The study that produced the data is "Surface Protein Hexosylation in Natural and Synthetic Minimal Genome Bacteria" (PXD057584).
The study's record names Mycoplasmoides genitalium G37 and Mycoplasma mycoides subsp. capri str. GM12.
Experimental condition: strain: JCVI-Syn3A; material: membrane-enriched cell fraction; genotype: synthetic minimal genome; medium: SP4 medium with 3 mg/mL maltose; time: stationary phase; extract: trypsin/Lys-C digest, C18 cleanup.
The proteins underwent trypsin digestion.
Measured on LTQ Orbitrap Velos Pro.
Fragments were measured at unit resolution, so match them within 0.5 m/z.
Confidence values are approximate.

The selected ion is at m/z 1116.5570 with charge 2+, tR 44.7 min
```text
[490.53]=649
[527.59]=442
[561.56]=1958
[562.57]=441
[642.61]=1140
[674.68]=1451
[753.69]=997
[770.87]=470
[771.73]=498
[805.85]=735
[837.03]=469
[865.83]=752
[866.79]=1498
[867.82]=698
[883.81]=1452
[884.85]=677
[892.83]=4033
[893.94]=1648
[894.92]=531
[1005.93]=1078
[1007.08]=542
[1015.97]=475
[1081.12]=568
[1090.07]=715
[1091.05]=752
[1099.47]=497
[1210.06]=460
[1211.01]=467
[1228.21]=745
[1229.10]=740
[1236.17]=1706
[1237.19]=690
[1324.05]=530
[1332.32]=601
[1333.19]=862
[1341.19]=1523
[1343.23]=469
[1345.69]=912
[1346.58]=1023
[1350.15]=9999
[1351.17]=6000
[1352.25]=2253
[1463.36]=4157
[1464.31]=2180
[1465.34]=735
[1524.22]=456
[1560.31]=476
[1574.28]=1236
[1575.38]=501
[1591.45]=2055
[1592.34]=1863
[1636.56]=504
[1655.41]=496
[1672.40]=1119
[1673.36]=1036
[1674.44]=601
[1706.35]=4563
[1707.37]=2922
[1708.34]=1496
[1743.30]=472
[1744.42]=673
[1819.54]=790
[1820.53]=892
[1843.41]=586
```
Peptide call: IGNEIDQINDDISMIATELK [confident]
Formula: C94H158N24O36S; Bond coverage: 9 of 19; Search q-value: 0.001; Protein match: Heat-inducible transcription repressor HrcA (hrcA, Q6MT04); Precursor neutral mass: 2231.099 Da; Residues whose order the peaks leave open: I1-I5, Q7-I8, N9-D11, T17-K20
Assignments: 490.53: y4, 561.56: y5, 674.68: y6, 805.85: y7, 892.83: y8, 1005.93: y9, 1350.15: y12, 527.59: b5, 642.61: b6, 883.81: b8, 753.69: b7-NH3, 865.83: b8-H2O, 866.79: b8-NH3, 1324.05: b12-NH3, 562.57: y5 13C, 867.82: b8-NH3 13C, 884.85: b8 13C, 893.94: y8 13C, 1007.08: y9 13C, 1351.17: y12 13C